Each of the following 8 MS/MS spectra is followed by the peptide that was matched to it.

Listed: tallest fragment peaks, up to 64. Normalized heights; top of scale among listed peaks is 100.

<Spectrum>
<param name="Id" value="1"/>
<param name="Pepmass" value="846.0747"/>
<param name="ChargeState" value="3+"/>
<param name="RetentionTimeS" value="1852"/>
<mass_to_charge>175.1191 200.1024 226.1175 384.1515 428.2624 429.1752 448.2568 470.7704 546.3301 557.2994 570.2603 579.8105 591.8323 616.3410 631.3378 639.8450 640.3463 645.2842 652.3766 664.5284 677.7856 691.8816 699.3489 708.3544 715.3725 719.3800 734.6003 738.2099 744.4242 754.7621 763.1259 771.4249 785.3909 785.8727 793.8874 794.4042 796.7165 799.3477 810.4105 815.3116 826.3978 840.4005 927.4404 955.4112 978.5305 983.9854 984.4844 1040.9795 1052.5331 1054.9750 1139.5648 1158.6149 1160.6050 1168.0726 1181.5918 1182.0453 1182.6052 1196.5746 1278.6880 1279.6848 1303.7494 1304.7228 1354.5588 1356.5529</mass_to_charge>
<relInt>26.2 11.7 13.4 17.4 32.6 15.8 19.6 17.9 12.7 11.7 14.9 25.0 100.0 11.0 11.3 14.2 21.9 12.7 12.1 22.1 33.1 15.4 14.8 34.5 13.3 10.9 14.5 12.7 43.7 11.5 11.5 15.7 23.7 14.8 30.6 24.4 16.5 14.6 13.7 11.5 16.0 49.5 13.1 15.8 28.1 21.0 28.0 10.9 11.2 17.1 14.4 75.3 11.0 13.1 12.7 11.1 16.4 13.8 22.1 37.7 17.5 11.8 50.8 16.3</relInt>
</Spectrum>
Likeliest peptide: [+42.0106]-GAQDRPQC[+57.0215]HFDIEINREPVGR
Confidence in the match: 90%
Calculated monoisotopic mass: 2535.2037 Da; Error: -0.6 ppm
Peaks accounted for: {"y1+": 175.1191, "y4+": 428.2624, "y5+": 557.2994, "y8++": 470.7704, "y10++": 591.8323, "y16++": 983.9854, "b5+": 570.2603, "b8+": 955.4112, "b11+": 1354.5588, "b11++": 677.7856, "b17++": 1054.9750, "y7-NH3+": 810.4105, "y9-NH3+": 1052.5331, "y11-H2O+": 1279.6848, "y11-H2O++": 640.3463, "precursor-NH3+++": 840.4005, "y16++ isotope": 984.4844}

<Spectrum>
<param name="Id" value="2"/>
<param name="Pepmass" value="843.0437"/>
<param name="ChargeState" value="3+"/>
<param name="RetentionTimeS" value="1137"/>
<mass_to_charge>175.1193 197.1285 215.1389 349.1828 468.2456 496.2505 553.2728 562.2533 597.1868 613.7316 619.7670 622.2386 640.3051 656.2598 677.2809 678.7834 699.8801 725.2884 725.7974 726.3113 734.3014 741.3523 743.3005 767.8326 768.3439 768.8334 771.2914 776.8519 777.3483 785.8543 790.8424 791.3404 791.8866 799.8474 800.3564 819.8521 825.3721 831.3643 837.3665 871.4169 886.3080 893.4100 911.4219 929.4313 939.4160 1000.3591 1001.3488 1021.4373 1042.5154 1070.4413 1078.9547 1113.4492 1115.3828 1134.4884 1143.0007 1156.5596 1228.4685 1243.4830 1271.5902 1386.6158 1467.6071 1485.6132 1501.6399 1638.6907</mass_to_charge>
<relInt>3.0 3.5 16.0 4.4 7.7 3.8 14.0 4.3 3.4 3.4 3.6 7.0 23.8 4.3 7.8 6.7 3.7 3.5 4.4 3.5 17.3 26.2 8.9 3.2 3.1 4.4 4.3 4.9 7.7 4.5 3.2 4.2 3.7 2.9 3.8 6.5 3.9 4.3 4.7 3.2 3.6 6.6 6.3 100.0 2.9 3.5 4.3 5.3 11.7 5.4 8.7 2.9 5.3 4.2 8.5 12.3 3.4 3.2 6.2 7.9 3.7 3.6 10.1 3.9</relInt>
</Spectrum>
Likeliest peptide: EIKDSTSQHDDDNISTTSGFSSR
Confidence in the match: 99%
Calculated monoisotopic mass: 2526.1106 Da; Error: -0.5 ppm
Peaks accounted for: {"y1+": 175.1193, "y3+": 349.1828, "y4+": 496.2505, "y5+": 553.2728, "y6+": 640.3051, "y7+": 741.3523, "y9+": 929.4313, "y10+": 1042.5154, "y11+": 1156.5596, "y12+": 1271.5902, "y13+": 1386.6158, "y14+": 1501.6399, "y15+": 1638.6907, "y15++": 819.8521, "y19++": 1021.4373, "y20++": 1078.9547, "y21++": 1143.0007, "b13+": 1485.6132, "b13++": 743.3005, "b14++": 799.8474, "y8-NH3+": 825.3721, "y9-H2O+": 911.4219, "y20-NH3++": 1070.4413, "y21-NH3++": 1134.4884, "b4-H2O+": 468.2456, "b8-H2O+": 871.4169, "b10-H2O++": 562.2533, "b11-H2O++": 619.7670, "b12-H2O++": 677.2809, "b13-H2O+": 1467.6071, "b13-H2O++": 734.3014, "b14-H2O++": 790.8424, "b14-NH3++": 791.3404, "a2+": 215.1389, "precursor-NH3+++": 837.3665, "b14++ isotope": 800.3564}

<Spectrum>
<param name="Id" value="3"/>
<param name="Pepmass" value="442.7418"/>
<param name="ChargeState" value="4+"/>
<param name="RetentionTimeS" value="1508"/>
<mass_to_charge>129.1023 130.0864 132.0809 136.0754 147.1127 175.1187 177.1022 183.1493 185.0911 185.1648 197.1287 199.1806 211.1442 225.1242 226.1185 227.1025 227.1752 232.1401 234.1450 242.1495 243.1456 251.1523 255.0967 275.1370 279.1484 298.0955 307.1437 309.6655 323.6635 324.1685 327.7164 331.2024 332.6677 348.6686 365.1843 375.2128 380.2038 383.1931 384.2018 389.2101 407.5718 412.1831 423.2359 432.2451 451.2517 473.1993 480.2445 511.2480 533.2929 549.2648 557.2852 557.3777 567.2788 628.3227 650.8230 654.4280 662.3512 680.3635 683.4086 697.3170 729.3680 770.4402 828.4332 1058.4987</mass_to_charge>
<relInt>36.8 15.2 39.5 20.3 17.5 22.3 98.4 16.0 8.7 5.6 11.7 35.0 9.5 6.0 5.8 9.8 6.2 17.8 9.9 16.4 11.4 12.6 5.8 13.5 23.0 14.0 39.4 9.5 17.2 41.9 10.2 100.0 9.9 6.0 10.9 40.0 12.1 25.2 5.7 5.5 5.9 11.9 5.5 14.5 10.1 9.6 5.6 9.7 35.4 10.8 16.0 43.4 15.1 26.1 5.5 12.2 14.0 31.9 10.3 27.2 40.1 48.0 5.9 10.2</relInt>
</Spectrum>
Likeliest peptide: ILQINKDDVTALHC[+57.0215]K
Confidence in the match: 99%
Calculated monoisotopic mass: 1766.9349 Da; Error: +1.8 ppm
Peaks accounted for: {"y1+": 147.1127, "y2+": 307.1437, "y4+": 557.2852, "y4++": 279.1484, "y5+": 628.3227, "y6+": 729.3680, "y6++": 365.1843, "y7+": 828.4332, "y9+": 1058.4987, "y11++": 650.8230, "b2+": 227.1752, "y1-H2O+": 129.1023, "y1-NH3+": 130.0864, "a2+": 199.1806, "int TALH": 423.2359, "int NKDD": 473.1993}

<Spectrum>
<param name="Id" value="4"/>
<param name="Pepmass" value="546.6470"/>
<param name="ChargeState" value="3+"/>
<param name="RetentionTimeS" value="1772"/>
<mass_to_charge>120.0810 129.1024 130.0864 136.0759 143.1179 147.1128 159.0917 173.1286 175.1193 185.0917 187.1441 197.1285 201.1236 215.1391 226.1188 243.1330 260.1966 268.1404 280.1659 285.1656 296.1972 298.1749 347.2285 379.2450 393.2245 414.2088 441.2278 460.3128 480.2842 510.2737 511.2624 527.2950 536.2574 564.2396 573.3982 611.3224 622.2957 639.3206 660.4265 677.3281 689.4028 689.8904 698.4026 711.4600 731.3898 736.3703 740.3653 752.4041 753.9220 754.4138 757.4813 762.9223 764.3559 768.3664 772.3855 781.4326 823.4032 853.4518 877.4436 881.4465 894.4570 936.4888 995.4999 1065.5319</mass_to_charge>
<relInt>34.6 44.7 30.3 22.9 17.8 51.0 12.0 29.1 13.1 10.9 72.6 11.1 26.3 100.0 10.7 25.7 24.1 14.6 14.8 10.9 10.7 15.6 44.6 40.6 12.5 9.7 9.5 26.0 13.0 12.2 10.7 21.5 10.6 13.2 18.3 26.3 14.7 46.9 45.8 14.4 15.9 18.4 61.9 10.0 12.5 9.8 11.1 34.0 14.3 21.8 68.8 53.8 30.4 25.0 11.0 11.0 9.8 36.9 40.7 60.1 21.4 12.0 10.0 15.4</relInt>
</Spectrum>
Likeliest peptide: LEQRPAGEPSLLSIK
Confidence in the match: 99%
Calculated monoisotopic mass: 1636.9148 Da; Error: +2.7 ppm
Peaks accounted for: {"y1+": 147.1128, "y2+": 260.1966, "y3+": 347.2285, "y4+": 460.3128, "y5+": 573.3982, "y6+": 660.4265, "y7+": 757.4813, "y7++": 379.2450, "y13++": 698.4026, "y14++": 762.9223, "b2+": 243.1330, "b4+": 527.2950, "b7+": 752.4041, "b8+": 881.4465, "b8++": 441.2278, "b10+": 1065.5319, "y1-H2O+": 129.1024, "y1-NH3+": 130.0864, "y13-H2O++": 689.4028, "y13-NH3++": 689.8904, "y14-H2O++": 753.9220, "y14-NH3++": 754.4138, "a2+": 215.1391, "a8+": 853.4518, "int SL-CO": 173.1286, "int PS": 185.0917, "int SL": 201.1236, "int PAG": 226.1188, "int PSL-H2O": 280.1659, "int QR": 285.1656, "int PSL": 298.1749, "int EQR": 414.2088, "int EQRP": 511.2624}

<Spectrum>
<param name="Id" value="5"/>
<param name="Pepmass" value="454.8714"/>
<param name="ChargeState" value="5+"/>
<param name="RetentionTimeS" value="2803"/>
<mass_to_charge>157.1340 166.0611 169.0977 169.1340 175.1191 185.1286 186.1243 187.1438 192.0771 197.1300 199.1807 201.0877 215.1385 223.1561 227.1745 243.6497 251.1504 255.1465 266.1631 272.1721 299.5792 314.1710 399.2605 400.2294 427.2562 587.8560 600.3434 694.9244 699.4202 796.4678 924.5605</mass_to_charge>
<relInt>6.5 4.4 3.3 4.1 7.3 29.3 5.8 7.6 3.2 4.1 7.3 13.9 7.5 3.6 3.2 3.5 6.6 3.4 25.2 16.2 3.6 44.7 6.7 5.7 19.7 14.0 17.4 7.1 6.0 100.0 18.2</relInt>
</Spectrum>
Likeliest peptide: IAELLENVTLIHKPVSLQPR
Confidence in the match: 99%
Calculated monoisotopic mass: 2269.3158 Da; Error: +2.1 ppm
Peaks accounted for: {"y1+": 175.1191, "y2+": 272.1721, "y3+": 400.2294, "y5+": 600.3434, "y6+": 699.4202, "y7+": 796.4678, "y8+": 924.5605, "y10++": 587.8560, "y12++": 694.9244, "b2+": 185.1286, "b3+": 314.1710, "b4+": 427.2562, "y2-NH3+": 255.1465, "a2+": 157.1340, "a4+": 399.2605, "int PV-CO": 169.1340, "int TL-CO": 187.1438, "int PV": 197.1300, "int LL-CO": 199.1807, "int AE": 201.0877, "int TL": 215.1385, "int IH-CO": 223.1561, "int LL": 227.1745, "int IH": 251.1504, "int HK": 266.1631}

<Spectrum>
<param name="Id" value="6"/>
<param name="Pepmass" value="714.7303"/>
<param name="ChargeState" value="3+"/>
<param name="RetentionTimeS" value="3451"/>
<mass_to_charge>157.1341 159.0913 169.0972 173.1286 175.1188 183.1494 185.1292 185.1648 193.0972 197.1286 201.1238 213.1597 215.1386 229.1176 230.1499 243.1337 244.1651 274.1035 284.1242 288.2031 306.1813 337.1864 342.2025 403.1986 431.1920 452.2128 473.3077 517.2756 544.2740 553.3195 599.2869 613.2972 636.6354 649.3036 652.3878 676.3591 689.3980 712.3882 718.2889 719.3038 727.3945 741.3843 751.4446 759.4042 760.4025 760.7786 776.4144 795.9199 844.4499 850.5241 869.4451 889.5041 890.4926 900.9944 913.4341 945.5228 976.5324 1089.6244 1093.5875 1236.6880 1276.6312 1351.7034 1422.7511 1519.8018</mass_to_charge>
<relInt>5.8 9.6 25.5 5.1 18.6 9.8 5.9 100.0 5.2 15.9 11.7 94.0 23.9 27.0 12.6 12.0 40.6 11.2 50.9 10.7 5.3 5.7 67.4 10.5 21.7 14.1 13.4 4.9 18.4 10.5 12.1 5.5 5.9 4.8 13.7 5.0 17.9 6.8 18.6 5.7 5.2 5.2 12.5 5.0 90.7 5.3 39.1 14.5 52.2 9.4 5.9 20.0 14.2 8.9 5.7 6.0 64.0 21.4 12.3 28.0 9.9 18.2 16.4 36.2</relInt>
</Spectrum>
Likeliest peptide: IVELPAPADFLSLSSETKPK
Confidence in the match: 99%
Calculated monoisotopic mass: 2141.1620 Da; Error: +3.3 ppm
Peaks accounted for: {"y2+": 244.1651, "y4+": 473.3077, "y7+": 776.4144, "y8+": 889.5041, "y9+": 976.5324, "y10+": 1089.6244, "y11+": 1236.6880, "y12+": 1351.7034, "y12++": 676.3591, "y13+": 1422.7511, "y14+": 1519.8018, "y14++": 760.4025, "y15++": 795.9199, "y16++": 844.4499, "y17++": 900.9944, "b2+": 213.1597, "b3+": 342.2025, "a2+": 185.1648, "int PA": 169.0972, "int LS-CO": 173.1286, "int LS": 201.1238, "int EL-CO": 215.1386, "int VE": 229.1176, "int TK": 230.1499, "int EL": 243.1337, "int PAD": 284.1242, "int PAPA": 337.1864, "int PADF": 431.1920, "int PAPAD": 452.2128, "int PADFL": 544.2740, "int PAPADF": 599.2869}

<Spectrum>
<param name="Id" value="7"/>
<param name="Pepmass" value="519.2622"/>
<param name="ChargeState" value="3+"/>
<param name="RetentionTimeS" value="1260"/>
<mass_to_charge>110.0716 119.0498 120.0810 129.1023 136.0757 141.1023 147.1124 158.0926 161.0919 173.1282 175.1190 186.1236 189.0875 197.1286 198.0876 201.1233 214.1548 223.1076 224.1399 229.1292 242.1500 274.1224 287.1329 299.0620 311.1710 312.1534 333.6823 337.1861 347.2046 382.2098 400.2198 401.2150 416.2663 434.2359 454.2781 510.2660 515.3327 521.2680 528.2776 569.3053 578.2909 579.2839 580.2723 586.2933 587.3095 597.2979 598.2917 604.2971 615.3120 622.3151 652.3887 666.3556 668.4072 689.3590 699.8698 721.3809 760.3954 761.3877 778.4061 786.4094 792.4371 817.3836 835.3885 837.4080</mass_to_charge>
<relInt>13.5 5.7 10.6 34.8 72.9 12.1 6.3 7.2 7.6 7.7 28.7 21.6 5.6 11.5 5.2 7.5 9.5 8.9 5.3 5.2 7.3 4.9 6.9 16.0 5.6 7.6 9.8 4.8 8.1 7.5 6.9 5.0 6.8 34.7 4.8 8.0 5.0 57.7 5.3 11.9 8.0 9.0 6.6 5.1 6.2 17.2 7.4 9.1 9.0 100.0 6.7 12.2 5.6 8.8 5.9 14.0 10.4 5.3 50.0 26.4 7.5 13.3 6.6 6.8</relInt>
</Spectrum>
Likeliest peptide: QLSAQSYGVTSSTAR
Confidence in the match: 99%
Calculated monoisotopic mass: 1554.7638 Da; Error: +0.6 ppm
Peaks accounted for: {"y1+": 175.1190, "y3+": 347.2046, "y4+": 434.2359, "y5+": 521.2680, "y6+": 622.3151, "y7+": 721.3809, "y8+": 778.4061, "b2+": 242.1500, "b4+": 400.2198, "b5+": 528.2776, "b6+": 615.3120, "b8+": 835.3885, "y1-NH3+": 158.0926, "y2-NH3+": 229.1292, "y8-H2O+": 760.3954, "b2-H2O+": 224.1399, "b3-H2O+": 311.1710, "b3-NH3+": 312.1534, "b4-H2O+": 382.2098, "b5-H2O+": 510.2660, "b6-H2O+": 597.2979, "b8-H2O+": 817.3836, "a2+": 214.1548, "int TS-CO": 161.0919, "int LS-CO": 173.1282, "int TS": 189.0875, "int LS": 201.1233, "int SAQ": 287.1329, "imm Y": 136.0757}

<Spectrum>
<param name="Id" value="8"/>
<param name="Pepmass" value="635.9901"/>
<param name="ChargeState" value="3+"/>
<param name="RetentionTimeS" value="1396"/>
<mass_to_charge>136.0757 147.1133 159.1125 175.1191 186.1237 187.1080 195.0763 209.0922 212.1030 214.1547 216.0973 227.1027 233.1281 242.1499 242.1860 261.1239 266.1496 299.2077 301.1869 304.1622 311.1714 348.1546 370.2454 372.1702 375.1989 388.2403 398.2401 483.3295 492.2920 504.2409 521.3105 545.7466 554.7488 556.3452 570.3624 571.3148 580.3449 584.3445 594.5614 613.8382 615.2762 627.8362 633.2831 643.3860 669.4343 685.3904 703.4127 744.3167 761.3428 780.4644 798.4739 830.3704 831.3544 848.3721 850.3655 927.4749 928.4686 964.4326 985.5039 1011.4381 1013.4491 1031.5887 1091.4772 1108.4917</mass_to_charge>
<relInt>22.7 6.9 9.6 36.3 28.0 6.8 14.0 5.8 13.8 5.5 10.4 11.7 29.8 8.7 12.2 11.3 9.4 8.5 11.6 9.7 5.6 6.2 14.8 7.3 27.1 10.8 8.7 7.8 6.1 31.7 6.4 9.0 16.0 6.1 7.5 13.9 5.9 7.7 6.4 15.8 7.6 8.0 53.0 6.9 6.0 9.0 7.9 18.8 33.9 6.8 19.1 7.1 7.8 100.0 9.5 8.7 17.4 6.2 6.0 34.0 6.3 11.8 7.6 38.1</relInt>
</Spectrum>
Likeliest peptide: LKQLSVEPYSQEEAER
Confidence in the match: 99%
Calculated monoisotopic mass: 1904.9480 Da; Error: +0.3 ppm
Peaks accounted for: {"y1+": 175.1191, "y2+": 304.1622, "y3+": 375.1989, "y4+": 504.2409, "y5+": 633.2831, "y6+": 761.3428, "y7+": 848.3721, "y8+": 1011.4381, "y9+": 1108.4917, "y9++": 554.7488, "b2+": 242.1860, "b3+": 370.2454, "b4+": 483.3295, "b5+": 570.3624, "b6+": 669.4343, "b7+": 798.4739, "y5-H2O+": 615.2762, "y6-NH3+": 744.3167, "y6-H2O++": 372.1702, "y7-H2O+": 830.3704, "y7-NH3+": 831.3544, "y9-H2O++": 545.7466, "b7-H2O+": 780.4644, "int SV-CO": 159.1125, "int SV": 187.1080, "int EP-H2O": 209.0922, "int QL-CO": 214.1547, "int SQ": 216.0973, "int EP": 227.1027, "int PY-CO": 233.1281, "int QL": 242.1499, "int PY": 261.1239, "int PYS": 348.1546, "imm Y": 136.0757}

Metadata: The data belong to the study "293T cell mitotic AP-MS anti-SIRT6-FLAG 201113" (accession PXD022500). Taxonomy: Homo sapiens. Sample conditions: strain: HEK293T; material: cells; treatment: paclitaxel (mitotic arrest); time: mitosis; medium: DMEM with 10% fetal bovine serum; extract: anti-FLAG immunoprecipitation, in-gel digest. The proteins underwent trypsin digestion. Fragmentation: HCD; instrument: Q Exactive HF.